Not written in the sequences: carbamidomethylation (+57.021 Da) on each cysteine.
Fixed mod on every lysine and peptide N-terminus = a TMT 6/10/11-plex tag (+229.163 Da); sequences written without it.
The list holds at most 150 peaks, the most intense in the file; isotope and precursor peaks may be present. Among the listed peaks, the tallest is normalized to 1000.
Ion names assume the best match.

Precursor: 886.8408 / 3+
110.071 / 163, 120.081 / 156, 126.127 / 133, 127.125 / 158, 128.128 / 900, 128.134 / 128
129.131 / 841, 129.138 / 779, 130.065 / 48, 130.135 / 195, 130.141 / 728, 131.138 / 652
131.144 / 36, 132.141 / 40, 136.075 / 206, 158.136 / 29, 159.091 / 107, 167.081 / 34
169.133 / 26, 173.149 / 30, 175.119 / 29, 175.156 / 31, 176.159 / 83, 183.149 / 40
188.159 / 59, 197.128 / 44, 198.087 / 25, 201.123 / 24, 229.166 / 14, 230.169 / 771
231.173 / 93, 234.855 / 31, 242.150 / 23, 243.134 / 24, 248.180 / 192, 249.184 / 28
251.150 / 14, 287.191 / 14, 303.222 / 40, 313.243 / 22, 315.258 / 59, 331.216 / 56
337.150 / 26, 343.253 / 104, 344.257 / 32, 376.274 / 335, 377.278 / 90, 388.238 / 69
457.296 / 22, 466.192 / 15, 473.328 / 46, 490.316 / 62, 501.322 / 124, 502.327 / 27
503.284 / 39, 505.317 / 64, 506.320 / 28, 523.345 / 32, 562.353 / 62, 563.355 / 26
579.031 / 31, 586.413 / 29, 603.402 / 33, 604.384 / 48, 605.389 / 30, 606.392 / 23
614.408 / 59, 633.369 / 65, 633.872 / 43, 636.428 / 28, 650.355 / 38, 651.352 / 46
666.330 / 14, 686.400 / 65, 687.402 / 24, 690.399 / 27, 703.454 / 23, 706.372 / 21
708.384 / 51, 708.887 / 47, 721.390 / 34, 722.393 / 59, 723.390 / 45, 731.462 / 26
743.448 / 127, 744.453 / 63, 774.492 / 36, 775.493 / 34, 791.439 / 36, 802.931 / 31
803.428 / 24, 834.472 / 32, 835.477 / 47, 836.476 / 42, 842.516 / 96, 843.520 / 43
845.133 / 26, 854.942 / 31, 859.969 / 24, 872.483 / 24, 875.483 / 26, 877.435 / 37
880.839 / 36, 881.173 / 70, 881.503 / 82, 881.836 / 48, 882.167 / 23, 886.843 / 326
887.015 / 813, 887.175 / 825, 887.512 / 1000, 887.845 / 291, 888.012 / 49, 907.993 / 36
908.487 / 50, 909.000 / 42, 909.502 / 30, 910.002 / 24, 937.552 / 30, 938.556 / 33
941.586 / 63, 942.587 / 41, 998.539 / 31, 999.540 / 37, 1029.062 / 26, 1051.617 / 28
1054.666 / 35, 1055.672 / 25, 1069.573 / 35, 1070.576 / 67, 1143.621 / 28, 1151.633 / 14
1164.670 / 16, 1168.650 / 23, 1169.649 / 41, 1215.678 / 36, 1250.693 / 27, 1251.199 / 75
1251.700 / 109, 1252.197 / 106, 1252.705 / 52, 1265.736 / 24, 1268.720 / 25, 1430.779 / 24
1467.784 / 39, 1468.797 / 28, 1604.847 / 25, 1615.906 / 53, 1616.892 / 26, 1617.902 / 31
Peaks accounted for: -
Matches: unknown

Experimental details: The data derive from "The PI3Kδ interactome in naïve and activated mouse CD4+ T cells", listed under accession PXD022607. Origin (species): Mus musculus. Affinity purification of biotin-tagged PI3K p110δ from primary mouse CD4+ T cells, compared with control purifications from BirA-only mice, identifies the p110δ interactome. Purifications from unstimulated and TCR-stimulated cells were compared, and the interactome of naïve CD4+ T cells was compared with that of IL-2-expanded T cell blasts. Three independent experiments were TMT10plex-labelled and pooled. Recorded for this sample: material: CD4+ T cell blasts; extract: streptavidin affinity purification; mixed: p110δ-AviTag vs control pull-down, unstimulated vs TCR-stimulated. Digestion protease: trypsin. Fragment spectra were generated by HCD and measured on Q Exactive Plus.